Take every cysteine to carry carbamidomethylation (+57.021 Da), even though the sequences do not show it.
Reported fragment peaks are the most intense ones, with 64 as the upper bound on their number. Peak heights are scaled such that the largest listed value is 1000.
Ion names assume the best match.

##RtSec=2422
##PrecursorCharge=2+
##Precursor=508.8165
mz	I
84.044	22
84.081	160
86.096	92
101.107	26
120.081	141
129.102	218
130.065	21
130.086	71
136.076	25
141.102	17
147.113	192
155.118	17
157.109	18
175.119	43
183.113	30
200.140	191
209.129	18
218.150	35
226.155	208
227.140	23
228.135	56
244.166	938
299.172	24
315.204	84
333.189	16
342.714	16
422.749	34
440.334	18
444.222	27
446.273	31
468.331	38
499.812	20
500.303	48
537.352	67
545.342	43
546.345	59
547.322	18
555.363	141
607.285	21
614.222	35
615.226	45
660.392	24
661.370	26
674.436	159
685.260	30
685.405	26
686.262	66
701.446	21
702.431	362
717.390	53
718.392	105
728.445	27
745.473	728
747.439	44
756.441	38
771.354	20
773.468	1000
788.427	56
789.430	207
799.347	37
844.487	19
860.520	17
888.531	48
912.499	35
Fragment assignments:
147.11 → y1+
244.17 → y2+
315.20 → y3+
747.44 → y7+
860.52 → y8+
468.33 → b4+
555.36 → b5+
702.43 → b6+
773.47 → b7+
129.10 → y1-H2O+
130.09 → y1-NH3+
227.14 → y2-NH3+
226.16 → b4-NH3++
537.35 → b5-H2O+
685.41 → b6-NH3+
342.71 → b6-H2O++
756.44 → b7-NH3+
440.33 → a4+
674.44 → a6+
745.47 → a7+
499.81 → precursor-H2O++
500.30 → precursor-NH3++
84.08 → imm K-NH3
86.10 → imm L/I
101.11 → imm K
120.08 → imm F
Peptide call: RLVVSFAPK - very strong
Modifications: none; Chemical formula: C48H81N13O11; Monoisotopic mass: 1015.6179 Da; Precursor error: +0.6 ppm; Share of listed intensity explained: 75%; Cleavages seen: 7 of 8; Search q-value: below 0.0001; Observed mass: 1015.618 Da; Order not fixed by the main ion series: none

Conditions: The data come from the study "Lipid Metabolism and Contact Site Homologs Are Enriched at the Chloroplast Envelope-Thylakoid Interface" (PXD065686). Sample: Lathyrus oleraceus. Recorded for this sample: material: chloroplast membrane fraction; extract: sucrose gradient membrane fraction, in-gel tryptic digest. Peptides were produced with trypsin as the protease. The measurements were made on Orbitrap Eclipse.